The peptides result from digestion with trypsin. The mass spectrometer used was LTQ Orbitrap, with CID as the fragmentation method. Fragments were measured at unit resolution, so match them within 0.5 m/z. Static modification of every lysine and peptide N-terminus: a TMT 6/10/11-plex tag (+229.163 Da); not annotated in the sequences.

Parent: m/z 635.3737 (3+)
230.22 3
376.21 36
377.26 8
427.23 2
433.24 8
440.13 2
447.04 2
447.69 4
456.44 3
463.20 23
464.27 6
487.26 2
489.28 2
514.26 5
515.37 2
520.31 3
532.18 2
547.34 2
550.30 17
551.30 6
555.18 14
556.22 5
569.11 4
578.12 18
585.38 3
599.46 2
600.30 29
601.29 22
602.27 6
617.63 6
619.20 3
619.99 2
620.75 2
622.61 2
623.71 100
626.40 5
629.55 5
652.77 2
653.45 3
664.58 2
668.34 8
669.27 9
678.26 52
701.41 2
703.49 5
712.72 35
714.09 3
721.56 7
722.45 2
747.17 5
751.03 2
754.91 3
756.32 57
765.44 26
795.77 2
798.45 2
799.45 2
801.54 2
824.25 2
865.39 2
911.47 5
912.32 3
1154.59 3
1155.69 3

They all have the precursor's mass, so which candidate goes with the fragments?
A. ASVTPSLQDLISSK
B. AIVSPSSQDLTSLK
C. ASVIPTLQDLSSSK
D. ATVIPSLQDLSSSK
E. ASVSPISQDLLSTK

C, which is ASVIPTLQDLSSSK. Matched b and y ions stand at 4 for A, 4 for B, 11 for C, 8 for D and 3 for E.

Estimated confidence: 0.99
Annotation: y(1) (376.21); y(1) 13C (377.26); y(6)²⁺ (433.24); y(2) (463.20); y(2) 13C (464.27); b(3) (487.26); b(8)²⁺ (520.31); y(3) (550.30); y(3) 13C (551.30); b(9)²⁺ (578.12); b(4) (600.30); y(10)²⁺ (652.77); b(11)²⁺ (678.26); b(13)-H2O²⁺ (756.32); b(6) (798.45); y(6) (865.39); b(7) (911.47); b(7) 13C (912.32); b(9) (1154.59); b(9) 13C (1155.69)